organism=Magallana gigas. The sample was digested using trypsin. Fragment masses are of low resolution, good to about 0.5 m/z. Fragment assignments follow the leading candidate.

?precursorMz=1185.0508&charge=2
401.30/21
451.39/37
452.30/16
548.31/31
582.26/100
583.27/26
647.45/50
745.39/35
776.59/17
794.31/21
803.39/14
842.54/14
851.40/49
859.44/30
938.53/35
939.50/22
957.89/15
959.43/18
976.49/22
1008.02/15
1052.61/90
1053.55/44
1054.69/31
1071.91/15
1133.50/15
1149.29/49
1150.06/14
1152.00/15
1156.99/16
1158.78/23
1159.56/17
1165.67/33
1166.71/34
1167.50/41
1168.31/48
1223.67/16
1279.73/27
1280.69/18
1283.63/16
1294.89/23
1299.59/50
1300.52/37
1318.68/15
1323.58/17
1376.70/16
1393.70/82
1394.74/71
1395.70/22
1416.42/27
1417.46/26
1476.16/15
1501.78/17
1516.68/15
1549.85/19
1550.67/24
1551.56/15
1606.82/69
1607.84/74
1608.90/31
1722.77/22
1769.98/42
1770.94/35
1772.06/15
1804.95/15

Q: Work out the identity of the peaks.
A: 401.30 = y3; 548.31 = y4; 582.26 = b5-H2O; 647.45 = y5; 745.39 = b6-H2O; 803.39 = b7-NH3; 851.40 = y7; 859.44 = b8-H2O; 938.53 = y8; 939.50 = y8 13C; 959.43 = b9-NH3; 976.49 = b9; 1008.02 = y18++; 1052.61 = y9; 1053.55 = y9 13C; 1165.67 = y10; 1279.73 = y11; 1280.69 = y11 13C; 1299.59 = b12-H2O; 1300.52 = b12-H2O 13C; 1376.70 = y12-NH3; 1393.70 = y12; 1394.74 = y12 13C; 1501.78 = b14-NH3; 1549.85 = y14; 1606.82 = y15; 1607.84 = y15 13C; 1722.77 = b16; 1769.98 = y16; 1770.94 = y16 13C

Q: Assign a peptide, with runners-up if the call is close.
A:
#1 EPQNMYGGVNNINSGFVFEPR	99%

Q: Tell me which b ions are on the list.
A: b9 and b16.

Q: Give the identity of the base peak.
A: m/z 582.26: b5-H2O, the first 5 residues (EPQNM), charge 1+ after loss of water.

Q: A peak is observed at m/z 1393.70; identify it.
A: It is y12 at m/z 1393.70: the last 12 residues (NNINSGFVFEPR), charge 1+.

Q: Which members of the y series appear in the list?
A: y3, y4, y5, y7, y8, y9, y10, y11, y12, y14, y15, y16 and y18.